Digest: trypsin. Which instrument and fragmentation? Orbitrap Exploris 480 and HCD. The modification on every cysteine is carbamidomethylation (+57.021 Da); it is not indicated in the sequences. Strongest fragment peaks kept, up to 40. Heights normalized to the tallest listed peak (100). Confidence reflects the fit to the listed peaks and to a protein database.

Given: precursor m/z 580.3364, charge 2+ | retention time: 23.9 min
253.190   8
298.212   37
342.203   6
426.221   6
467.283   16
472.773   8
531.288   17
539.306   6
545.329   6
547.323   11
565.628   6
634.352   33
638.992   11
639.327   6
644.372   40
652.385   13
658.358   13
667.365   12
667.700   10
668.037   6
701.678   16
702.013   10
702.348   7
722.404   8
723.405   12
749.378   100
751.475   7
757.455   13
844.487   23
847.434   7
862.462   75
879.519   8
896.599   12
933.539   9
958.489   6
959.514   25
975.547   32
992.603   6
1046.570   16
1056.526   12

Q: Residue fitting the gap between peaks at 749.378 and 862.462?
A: The step is 113.084; leucine or isoleucine (L/I) has residue mass 113.084 and matches it.

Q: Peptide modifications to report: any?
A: The answer is no.

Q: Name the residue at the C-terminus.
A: R, arginine.

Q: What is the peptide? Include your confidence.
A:
  LALLDSSATLR | 99%

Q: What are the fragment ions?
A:
y7+: 749.378
y8+: 862.462
b3+: 298.212
y6+: 634.352
y9+: 975.547
y5+: 547.323
internal LLD: 342.203
Probably co-isolated: APLQVLLGHGR, 2+, precursor 580.85. Ions: y4+ 426.221, y5+ 539.306, y6+ 652.385, y8+ 879.519, y9+ 992.603